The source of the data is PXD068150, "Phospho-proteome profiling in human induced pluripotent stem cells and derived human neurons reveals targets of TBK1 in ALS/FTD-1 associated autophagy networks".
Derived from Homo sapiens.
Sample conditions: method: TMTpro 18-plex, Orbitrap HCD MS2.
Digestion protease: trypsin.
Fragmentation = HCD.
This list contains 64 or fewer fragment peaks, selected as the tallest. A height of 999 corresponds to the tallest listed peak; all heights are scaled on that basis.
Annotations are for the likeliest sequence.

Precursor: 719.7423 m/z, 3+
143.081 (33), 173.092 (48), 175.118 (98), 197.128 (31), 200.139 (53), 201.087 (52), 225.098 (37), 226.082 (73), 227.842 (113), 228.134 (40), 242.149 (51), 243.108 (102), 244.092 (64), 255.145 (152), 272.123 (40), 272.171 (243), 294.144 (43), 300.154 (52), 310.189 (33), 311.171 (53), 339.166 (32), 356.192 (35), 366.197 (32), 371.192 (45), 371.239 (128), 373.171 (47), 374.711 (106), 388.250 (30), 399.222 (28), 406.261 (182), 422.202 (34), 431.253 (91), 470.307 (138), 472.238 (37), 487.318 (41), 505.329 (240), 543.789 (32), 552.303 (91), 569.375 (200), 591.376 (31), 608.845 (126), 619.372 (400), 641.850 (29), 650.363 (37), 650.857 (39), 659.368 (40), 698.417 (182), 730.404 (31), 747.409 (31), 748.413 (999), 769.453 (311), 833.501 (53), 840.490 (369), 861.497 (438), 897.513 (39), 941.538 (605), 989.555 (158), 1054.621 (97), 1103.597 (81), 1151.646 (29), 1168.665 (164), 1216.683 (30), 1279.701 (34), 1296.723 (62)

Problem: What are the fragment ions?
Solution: 175.118 y(1) +R | 272.171 y(2) +P | 371.239 y(3) +V | 470.307 y(4) +V | 569.375 y(5) +V | 698.417 y(6) +E | 769.453 y(7) +A | 840.490 y(8) +A | 941.538 y(9) +T | 1054.621 y(10) +L | 1168.665 y(11) +N | 1296.723 y(12) +Q | 406.261 b(1) +[TMTpro]-T | 505.329 b(2) +V | 619.372 b(3) +N | 748.413 b(4) +E | 861.497 b(5) +L | 989.555 b(6) +Q | 1103.597 b(7) +N | 1216.683 b(8) +L | 255.145 y(2)-NH3 | 1151.646 y(11)-NH3 | 1279.701 y(12)-NH3 | 487.318 b(2)-H2O | 730.404 b(4)-H2O | 591.376 a(3) | 833.501 a(5) | 143.081 internal AA | 173.092 internal TA | 197.128 internal VP | 200.139 internal NL-CO | 201.087 internal AE | 226.082 internal NE-H2O | 228.134 internal NL | 242.149 internal LQ | 243.108 internal QN | 244.092 internal NE | 272.123 internal AAE | 300.154 internal AEV | 356.192 internal LQN | 371.192 internal ELQ | 373.171 internal TAAE | 399.222 internal AEVV

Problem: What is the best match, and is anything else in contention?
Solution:
1. [TMTpro]-TVNELQNLTAAEVVVPR	99%